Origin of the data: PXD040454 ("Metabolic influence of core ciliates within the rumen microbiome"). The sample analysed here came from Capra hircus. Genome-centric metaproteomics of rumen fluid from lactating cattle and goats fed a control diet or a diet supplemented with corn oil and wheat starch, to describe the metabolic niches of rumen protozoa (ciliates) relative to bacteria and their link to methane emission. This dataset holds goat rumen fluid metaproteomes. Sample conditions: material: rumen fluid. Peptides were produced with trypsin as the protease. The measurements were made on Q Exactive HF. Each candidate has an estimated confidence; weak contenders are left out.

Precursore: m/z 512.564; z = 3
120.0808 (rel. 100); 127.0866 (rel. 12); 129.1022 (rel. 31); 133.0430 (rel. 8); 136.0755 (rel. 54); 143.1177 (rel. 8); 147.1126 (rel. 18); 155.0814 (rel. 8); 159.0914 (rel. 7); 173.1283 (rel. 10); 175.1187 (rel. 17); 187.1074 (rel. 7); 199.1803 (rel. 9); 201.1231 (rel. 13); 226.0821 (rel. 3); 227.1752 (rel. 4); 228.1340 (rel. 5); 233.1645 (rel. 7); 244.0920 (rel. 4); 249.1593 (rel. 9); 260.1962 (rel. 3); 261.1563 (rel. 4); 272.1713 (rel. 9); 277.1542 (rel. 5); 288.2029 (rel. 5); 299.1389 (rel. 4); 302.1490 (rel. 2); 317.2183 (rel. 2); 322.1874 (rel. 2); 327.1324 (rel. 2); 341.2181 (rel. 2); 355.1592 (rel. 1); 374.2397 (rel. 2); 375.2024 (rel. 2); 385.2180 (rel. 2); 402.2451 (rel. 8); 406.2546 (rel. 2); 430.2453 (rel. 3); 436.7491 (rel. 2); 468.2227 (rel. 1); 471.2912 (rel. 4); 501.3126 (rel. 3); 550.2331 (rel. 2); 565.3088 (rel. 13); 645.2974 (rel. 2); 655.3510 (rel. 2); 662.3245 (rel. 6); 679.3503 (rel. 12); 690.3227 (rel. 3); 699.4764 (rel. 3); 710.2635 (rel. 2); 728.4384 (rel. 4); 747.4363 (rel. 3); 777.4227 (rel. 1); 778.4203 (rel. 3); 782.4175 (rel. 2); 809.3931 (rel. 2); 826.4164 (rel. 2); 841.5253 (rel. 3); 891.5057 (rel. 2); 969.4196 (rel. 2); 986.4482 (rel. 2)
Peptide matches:
1. GPFTM[Oxidation]C[Carbamidomethyl]FNYNIR (prob. 0.99)
Matched intensity: 56%
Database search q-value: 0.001
Precursor neutral mass: 1534.670 Da
Residues the ladder does not order: G1-P2, T4-M5
Peaks accounted for:
175.1187	y1
288.2029	y2
402.2451	y3
565.3088	y4
679.3503	y5
826.4164	y6
986.4482	y7
155.0814	b2
302.1490	b3
550.2331	b5
710.2635	b6
385.2180	y3-NH3
662.3245	y5-NH3
809.3931	y6-NH3
969.4196	y7-NH3
127.0866	a2
228.1340	internal-NI
120.0808	imm(F)
133.0430	imm(C(cam))
136.0755	imm(Y)